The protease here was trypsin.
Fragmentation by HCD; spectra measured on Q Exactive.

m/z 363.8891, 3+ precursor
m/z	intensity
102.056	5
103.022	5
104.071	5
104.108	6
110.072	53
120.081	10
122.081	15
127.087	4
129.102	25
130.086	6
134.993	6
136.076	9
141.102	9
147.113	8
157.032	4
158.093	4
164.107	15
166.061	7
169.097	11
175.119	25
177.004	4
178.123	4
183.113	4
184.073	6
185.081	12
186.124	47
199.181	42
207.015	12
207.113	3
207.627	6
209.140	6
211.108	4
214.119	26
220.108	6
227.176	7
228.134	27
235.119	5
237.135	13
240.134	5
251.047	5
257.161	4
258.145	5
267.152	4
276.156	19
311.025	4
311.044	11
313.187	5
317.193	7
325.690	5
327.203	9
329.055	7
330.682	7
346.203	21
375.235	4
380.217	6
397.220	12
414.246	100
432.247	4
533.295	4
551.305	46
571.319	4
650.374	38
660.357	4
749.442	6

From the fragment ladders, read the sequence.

At charge 3+, a precursor m/z of 363.8891 gives a neutral mass of 1088.645 Da.

The y ladder begins at 19.018 (water plus a proton) and is read from the C-terminus:
y1 175.119: +156.101 = R
y3 317.193: +142.074 = perhaps A + A
y4 414.246: +97.053 = P
y5 551.305: +137.059 = H
y6 650.374: +99.069 = V
y7 749.442: +99.068 = V
MH+ exceeds the last y ion by 340.21, corresponding to a gap that this step does not resolve

Together the steps give [340.21 Da]VVHP[142.074 Da]R, with each open stretch written as its mass.

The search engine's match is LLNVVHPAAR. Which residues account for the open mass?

- LLN: calculated 340.211, observed 340.21
- AA: calculated 142.074, observed 142.074
The whole peptide comes to 1088.645 Da, against 1088.645 measured.

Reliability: very high, 99%
Peak labels: 414.246 (y(4)), 110.072 (imm(H)), 186.124 (int. NV-28), 551.305 (y(5)), 199.181 (a(2)), 650.374 (y(6)), 228.134 (int. LN), 214.119 (int. NV), 175.119 (y(1)), 276.156 (y(5)^2+), 237.135 (int. VH), 397.220 (y(4)-17), 169.097 (int. PA), 141.102 (int. PA-28), 327.203 (int. LNV), 227.176 (b(2)), 317.193 (y(3)), 749.442 (y(7)), 207.627 (y(4)^2+), 209.140 (int. VH-28), 240.134 (int. PAA), 313.187 (int. NVV), 235.119 (int. HP), 325.690 (y(6)^2+), 158.093 (y(1)-17), 432.247 (y(8)^2+)